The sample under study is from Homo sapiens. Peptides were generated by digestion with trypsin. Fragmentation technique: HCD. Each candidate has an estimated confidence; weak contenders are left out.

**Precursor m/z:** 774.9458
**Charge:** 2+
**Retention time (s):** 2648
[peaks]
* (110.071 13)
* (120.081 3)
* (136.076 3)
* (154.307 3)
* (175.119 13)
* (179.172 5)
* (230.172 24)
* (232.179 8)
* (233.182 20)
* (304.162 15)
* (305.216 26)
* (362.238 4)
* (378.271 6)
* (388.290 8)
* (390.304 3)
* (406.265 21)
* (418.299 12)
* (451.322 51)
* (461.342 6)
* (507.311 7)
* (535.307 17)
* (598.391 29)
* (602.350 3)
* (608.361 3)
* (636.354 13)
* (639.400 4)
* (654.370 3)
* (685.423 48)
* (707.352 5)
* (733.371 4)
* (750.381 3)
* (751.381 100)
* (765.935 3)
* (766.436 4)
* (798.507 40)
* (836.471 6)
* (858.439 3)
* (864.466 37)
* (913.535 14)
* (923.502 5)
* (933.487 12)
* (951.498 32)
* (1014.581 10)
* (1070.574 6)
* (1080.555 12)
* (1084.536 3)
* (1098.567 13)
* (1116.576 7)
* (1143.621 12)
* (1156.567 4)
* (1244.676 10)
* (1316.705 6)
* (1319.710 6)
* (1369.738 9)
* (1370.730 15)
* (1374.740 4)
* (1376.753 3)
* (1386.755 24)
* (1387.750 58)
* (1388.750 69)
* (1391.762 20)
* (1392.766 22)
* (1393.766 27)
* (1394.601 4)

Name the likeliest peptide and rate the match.
(+304.21)-TETDLSFK(+304.21)
Confidence: 0.98

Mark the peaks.
ion	m/z
b4	751.38
y1	451.32
y3	685.42
y4	798.51
b5	864.47
b6	951.50
y2	598.39
tag ion	305.22
b1	406.27
b2	535.31
y5	913.54
b7	1098.57
b3	636.35
b6-H2O	933.49
b7-H2O	1080.56
y7	1143.62
y6	1014.58
a2	507.31
a5	836.47
a7	1070.57
a1	378.27
a6	923.50
p-NH3^2	766.44
b4-H2O	733.37
imm. F	120.08
p-H2O^2	765.94
a3	608.36

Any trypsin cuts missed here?
Missed cleavages: none.

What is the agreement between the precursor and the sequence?
The deviation from the calculated m/z of 774.9419 is +5.1 ppm.

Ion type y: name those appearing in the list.
y1, y2, y3, y4, y5, y6 and y7.